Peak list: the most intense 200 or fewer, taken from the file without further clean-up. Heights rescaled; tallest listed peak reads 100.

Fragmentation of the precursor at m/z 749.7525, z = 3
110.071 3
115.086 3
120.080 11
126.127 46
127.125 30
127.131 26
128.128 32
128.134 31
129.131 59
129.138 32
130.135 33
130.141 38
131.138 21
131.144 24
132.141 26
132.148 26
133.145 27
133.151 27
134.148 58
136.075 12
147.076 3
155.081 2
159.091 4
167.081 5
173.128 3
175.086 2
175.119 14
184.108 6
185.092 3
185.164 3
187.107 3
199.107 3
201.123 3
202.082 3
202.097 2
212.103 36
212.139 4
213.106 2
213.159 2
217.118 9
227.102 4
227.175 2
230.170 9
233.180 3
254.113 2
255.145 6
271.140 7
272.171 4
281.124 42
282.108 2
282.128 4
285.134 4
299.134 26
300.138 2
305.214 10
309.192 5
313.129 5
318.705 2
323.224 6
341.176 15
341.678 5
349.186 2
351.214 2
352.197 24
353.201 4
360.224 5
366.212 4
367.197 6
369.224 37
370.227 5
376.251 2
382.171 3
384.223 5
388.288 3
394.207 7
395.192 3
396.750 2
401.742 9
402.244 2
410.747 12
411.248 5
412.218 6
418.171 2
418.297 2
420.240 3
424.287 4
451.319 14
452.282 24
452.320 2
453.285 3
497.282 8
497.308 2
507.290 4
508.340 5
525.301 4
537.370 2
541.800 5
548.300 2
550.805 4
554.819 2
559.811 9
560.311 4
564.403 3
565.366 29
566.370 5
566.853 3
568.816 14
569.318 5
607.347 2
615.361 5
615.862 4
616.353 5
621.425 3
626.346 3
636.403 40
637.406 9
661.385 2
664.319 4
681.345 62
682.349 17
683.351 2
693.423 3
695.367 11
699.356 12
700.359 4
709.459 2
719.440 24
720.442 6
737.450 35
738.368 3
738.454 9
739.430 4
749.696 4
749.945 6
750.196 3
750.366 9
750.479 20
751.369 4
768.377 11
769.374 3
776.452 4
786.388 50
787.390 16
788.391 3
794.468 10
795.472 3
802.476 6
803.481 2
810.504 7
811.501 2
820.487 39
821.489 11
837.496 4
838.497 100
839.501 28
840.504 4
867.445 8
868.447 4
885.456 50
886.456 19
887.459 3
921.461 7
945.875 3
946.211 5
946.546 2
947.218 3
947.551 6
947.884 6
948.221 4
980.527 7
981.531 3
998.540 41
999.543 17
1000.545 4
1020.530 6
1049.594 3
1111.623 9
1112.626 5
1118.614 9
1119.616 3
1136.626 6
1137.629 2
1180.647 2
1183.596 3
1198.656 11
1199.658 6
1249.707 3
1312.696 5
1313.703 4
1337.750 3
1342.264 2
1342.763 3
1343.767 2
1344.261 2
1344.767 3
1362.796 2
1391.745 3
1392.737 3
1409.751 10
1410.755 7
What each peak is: 175.12 [y1 +R] | 272.17 [y2 +P] | 369.22 [y3 +P] | 497.28 [y4 +Q] | 699.36 [y5 +W(+15.99)] | 786.39 [y6 +S] | 885.46 [y7 +V] | 998.54 [y8 +L] | 1111.62 [y9 +L] | 1198.66 [y10 +S] | 1312.70 [y11 +N] | 1409.75 [y12 +P] | 452.28 [b1 +(+304.21)-F] | 565.37 [b2 +L] | 636.40 [b3 +A] | 737.45 [b4 +T] | 838.50 [b5 +T] | 1049.59 [b7 +PN] | 1136.63 [b8 +S] | 1249.71 [b9 +L] | 1362.80 [b10 +L] | 255.15 [y2-NH3] | 351.21 [y3-H2O] | 352.20 [y3-NH3] | 768.38 [y6-H2O] | 867.45 [y7-H2O] | 980.53 [y8-H2O] | 1180.65 [y10-H2O] | 1391.75 [y12-H2O] | 1392.74 [y12-NH3] | 719.44 [b4-H2O] | 820.49 [b5-H2O] | 1118.61 [b8-H2O] | 424.29 [a1] | 537.37 [a2] | 709.46 [a4] | 810.50 [a5] | 173.13 [SL-CO internal] | 184.11 [PN-CO internal] | 185.16 [LV-CO internal] | 187.11 [VS internal] | 199.11 [TP internal] | 201.12 [SL internal] | 202.08 [NS internal] | 212.10 [PN internal] | 213.16 [LV internal] | 227.18 [LL internal] | 281.12 [PNS-H2O internal] | 299.13 [PNS internal] | 412.22 [PNSL internal] | 418.17 [SW(+15.99)Q internal] | 525.30 [PNSLL internal] | 120.08 [imm(F)] | 159.09 [imm(W)] | 305.21 [whole tag] | 126.13 [reporter ion] | 127.13 [reporter ion] | 127.13 [reporter ion] | 128.13 [reporter ion] | 128.13 [reporter ion] | 129.13 [reporter ion] | 129.14 [reporter ion] | 130.14 [reporter ion] | 130.14 [reporter ion] | 131.14 [reporter ion] | 131.14 [reporter ion] | 132.14 [reporter ion] | 132.15 [reporter ion] | 133.15 [reporter ion] | 133.15 [reporter ion] | 134.15 [reporter ion] | 213.11 [PN internal 13C] | 282.13 [PNS-H2O internal 13C] | 300.14 [PNS internal 13C] | 353.20 [y3-NH3 13C] | 370.23 [y3 13C] | 453.29 [b1 13C] | 566.37 [b2 13C] | 637.41 [b3 13C] | 700.36 [y5 13C] | 720.44 [b4-H2O 13C] | 738.45 [b4 13C] | 769.37 [y6-H2O 13C] | 787.39 [y6 13C] | 788.39 [y6 13C2] | 811.50 [a5 13C] | 821.49 [b5-H2O 13C] | 839.50 [b5 13C] | 840.50 [b5 13C2] | 868.45 [y7-H2O 13C] | 886.46 [y7 13C] | 887.46 [y7 13C2] | 981.53 [y8-H2O 13C] | 999.54 [y8 13C] | 1000.55 [y8 13C2] | 1112.63 [y9 13C] | 1119.62 [b8-H2O 13C] | 1137.63 [b8 13C] | 1199.66 [y10 13C] | 1313.70 [y11 13C] | 1410.76 [y12 13C]
Best hit: (+304.21)-FLATTPNSLLVSW(+15.99)QPPR
ID confidence: probable
Modified residues: a TMTpro tag on the N-terminus and oxidation on W13
Formula: C98[13C]7H164N24[15N]2O28
Calculated mass: 2246.2384 Da
Explained intensity: 74%
Protein: Fibronectin (FN1, P02751)
Residues: 2002-2018
Protein's organism: Homo sapiens

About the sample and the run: The origin of the sample is Homo sapiens. Digestion enzyme: trypsin. Spectra from Orbitrap Exploris 480, fragmentation method HCD.